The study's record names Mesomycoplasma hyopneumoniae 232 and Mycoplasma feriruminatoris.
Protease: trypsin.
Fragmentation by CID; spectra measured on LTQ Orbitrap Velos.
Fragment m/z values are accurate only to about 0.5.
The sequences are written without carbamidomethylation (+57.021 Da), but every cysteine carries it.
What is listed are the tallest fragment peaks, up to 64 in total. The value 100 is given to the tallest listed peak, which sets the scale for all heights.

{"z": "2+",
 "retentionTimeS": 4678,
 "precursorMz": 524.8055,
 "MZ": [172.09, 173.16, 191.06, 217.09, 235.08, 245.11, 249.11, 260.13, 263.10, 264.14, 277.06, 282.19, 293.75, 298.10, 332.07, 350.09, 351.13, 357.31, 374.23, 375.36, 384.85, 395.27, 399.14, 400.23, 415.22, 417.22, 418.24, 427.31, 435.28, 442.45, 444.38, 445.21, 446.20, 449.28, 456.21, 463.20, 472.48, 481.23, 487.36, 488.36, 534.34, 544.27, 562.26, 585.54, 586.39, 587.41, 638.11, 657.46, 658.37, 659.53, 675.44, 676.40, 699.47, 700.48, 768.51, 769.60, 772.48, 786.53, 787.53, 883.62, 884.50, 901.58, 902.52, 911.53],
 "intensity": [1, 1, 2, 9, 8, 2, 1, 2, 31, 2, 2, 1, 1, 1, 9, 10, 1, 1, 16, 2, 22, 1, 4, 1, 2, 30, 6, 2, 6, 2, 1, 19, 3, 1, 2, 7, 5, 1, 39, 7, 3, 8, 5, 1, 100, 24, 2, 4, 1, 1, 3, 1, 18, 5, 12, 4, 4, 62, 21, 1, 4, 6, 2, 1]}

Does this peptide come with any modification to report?
No, none to report.

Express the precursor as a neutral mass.
Using (m/z − 1.00728) × 2, the mass is 1047.596 Da.

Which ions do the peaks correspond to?
* 586.39 = y5
* 786.53 = y7
* 487.36 = y4
* 263.10 = b2
* 587.41 = y5 isotope
* 384.85 = y7-H2O²⁺
* 787.53 = y7 isotope
* 445.21 = b4-H2O
* 699.47 = y6
* 374.23 = y3
* 768.51 = y7-H2O
* 350.09 = b3
* 332.07 = b3-H2O
* 235.08 = a2
* 544.27 = b5-H2O
* 463.20 = b4
* 488.36 = y4 isotope
* 435.28 = a4
* 901.58 = y8
* 700.48 = y6 isotope
* 562.26 = b5
* 772.48 = b7-NH3
* 769.60 = y7-H2O isotope
* 657.46 = b6-H2O
* 675.44 = b6
* 534.34 = a5
* 375.36 = y3 isotope
* 902.52 = b8
* 245.11 = b2-H2O
* 260.13 = y2
* 658.37 = b6-H2O isotope
* 676.40 = b6 isotope
* 351.13 = b3 isotope

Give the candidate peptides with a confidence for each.
FDSIVLNLK
Confidence in the match: secure